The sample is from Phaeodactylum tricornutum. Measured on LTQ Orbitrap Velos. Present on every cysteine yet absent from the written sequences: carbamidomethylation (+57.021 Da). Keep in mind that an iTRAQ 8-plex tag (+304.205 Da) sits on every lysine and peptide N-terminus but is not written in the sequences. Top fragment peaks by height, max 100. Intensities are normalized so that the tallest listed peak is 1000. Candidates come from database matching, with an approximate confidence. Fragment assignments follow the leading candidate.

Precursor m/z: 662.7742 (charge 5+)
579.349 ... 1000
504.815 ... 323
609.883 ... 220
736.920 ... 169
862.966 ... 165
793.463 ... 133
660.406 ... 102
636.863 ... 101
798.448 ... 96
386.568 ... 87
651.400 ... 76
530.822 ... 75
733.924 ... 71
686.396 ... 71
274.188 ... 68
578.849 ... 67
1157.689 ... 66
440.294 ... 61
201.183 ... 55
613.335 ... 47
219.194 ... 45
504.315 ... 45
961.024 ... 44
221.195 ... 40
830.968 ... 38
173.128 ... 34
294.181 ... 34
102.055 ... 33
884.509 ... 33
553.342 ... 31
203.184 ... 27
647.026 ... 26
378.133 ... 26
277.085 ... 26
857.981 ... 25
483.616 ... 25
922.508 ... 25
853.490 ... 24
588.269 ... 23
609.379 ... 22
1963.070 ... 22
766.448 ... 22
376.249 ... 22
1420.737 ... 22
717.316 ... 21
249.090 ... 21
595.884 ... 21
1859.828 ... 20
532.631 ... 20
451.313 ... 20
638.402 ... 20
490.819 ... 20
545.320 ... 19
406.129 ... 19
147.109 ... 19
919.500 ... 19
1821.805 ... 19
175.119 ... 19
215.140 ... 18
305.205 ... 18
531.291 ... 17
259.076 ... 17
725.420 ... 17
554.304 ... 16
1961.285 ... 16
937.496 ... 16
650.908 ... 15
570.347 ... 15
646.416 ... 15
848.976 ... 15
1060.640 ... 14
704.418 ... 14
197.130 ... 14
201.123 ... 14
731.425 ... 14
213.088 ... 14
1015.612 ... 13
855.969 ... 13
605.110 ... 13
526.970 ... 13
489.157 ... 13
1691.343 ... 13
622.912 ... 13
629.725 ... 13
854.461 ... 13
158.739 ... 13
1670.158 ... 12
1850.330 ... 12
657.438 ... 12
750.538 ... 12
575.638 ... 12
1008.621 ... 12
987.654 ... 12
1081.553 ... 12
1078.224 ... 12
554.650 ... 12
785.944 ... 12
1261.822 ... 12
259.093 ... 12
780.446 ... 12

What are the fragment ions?
ion	m/z
y1+	175.119
y2+	274.188
y5+	531.291
y7+	1060.640
y7++	530.822
y8+	1157.689
y8++	579.349
y8+++	386.568
y9++	636.863
y10++	686.396
y11++	736.920
y12++	793.463
y13++	857.981
y14++	922.508
b1+	376.249
b3++	440.294
b4+	1008.621
b4++	504.815
b5++	553.342
b6++	609.883
b7++	660.406
b8++	733.924
b9++	798.448
b10++	862.966
b11++	919.500
y8-H2O++	570.347
y13-H2O++	848.976
b7-H2O++	651.400
b8-NH3++	725.420
b10-NH3++	854.461
b12-H2O++	961.024
internal TV-CO	173.128
internal LT-H2O	197.130
internal TV	201.123
internal DP	213.088
internal LT	215.140
internal TM(ox)	249.090
internal M(ox)E-H2O	259.076
internal EE	259.093
internal M(ox)E	277.085
internal TM(ox)E	378.133
internal M(ox)EE	406.129
internal PLTM(ox)E	588.269
internal PLTM(ox)EE	717.316
internal PPKAGE	884.509
imm E	102.055

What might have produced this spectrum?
{"AAKEPLTM(ox)EEITVDPPKAGEVR": "99%"}

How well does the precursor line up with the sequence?
We calculate m/z 662.7756, so the error is -2.2 ppm.

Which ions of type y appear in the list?
y1, y2, y5, y7, y8, y9, y10, y11, y12, y13 and y14.

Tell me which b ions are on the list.
b1, b3, b4, b5, b6, b7, b8, b9, b10 and b11.